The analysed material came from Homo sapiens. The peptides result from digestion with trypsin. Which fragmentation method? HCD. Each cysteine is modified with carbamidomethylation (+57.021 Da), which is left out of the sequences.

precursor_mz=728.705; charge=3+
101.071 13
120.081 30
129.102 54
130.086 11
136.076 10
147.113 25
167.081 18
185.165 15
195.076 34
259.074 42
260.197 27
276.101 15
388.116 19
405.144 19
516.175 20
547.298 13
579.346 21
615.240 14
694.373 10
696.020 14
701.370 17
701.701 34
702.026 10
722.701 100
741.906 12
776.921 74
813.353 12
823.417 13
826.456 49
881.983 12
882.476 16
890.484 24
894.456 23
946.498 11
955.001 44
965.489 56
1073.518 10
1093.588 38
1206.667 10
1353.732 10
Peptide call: QM[Oxidation]EQVAQFLKAAEDYGVIK (almost certain)
Formula: C97H154N24O31S | Share of listed intensity explained: 81% | Backbone bonds with an ion: 14 of 18 | Measured neutral mass: 2183.093 Da
Assigned peaks:
147.113,y1
260.197,y2
579.346,y5
694.373,y6
823.417,y7
894.456,y8
965.489,y9
1093.588,y10
547.298,y10 2+
1206.667,y11
1353.732,y12
776.921,y14 2+
826.456,y15 2+
890.484,y16 2+
955.001,y17 2+
276.101,b2
405.144,b3
129.102,y1-H2O
130.086,y1-NH3
946.498,y17-NH3 2+
259.074,b2-NH3
388.116,b3-NH3
516.175,b4-NH3
615.240,b5-NH3
813.353,b7-H2O
101.071,a1
722.701,parent-H2O 3+
120.081,Imm-F
136.076,Imm-Y